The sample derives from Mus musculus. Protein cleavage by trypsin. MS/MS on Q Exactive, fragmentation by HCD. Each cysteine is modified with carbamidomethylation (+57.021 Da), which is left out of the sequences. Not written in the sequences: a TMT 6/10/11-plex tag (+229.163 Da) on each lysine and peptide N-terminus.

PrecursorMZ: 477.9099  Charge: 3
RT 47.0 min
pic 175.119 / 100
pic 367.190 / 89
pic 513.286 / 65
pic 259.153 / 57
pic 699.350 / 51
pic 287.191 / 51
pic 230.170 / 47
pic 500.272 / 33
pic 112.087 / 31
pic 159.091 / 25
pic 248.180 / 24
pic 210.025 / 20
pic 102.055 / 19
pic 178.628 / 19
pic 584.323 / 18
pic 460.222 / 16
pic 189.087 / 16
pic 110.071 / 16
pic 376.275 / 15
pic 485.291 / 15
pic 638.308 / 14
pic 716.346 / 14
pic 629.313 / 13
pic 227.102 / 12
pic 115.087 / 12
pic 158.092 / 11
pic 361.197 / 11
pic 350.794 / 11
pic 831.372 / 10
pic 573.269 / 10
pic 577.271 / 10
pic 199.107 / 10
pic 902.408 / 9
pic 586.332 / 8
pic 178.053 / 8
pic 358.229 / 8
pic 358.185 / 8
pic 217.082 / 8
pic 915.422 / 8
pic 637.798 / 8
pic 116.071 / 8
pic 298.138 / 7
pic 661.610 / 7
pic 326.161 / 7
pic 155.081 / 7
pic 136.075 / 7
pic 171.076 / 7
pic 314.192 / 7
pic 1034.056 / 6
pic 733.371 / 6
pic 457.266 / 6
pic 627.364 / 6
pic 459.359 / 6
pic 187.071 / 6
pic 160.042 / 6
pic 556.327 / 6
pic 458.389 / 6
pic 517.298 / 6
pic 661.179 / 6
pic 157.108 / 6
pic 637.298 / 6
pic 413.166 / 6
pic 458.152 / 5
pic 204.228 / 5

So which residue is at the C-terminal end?
Arginine, written R.

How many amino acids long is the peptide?
A total of 10 residues.

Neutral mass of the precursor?
M = (m/z − 1.00728) × 3 = 1430.708 Da.

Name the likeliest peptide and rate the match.
  GPEADSEWRR (0.99)

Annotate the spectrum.
y1 at 175.12 | y3 at 517.30 | y3++ at 259.15 | y5 at 733.37 | y5++ at 367.19 | y7++ at 460.22 | y9++ at 573.27 | b1 at 287.19 | b3 at 513.29 | b4 at 584.32 | b5 at 699.35 | b7 at 915.42 | y1-H2O at 157.11 | y1-NH3 at 158.09 | y2-NH3 at 314.19 | y3-NH3 at 500.27 | y5-NH3 at 716.35 | y5-H2O++ at 358.19 | y6-NH3 at 831.37 | y7-NH3 at 902.41 | a3 at 485.29 | a4 at 556.33 | int AD at 187.07 | int SE-CO at 189.09 | int PE-CO at 199.11 | int SE at 217.08 | int PE at 227.10 | int PEA at 298.14 | int PEAD at 413.17 | imm E at 102.06 | imm R-NH3 at 112.09 | imm W at 159.09 | whole tag at 230.17

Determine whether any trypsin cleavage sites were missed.
The count is 1, after R9.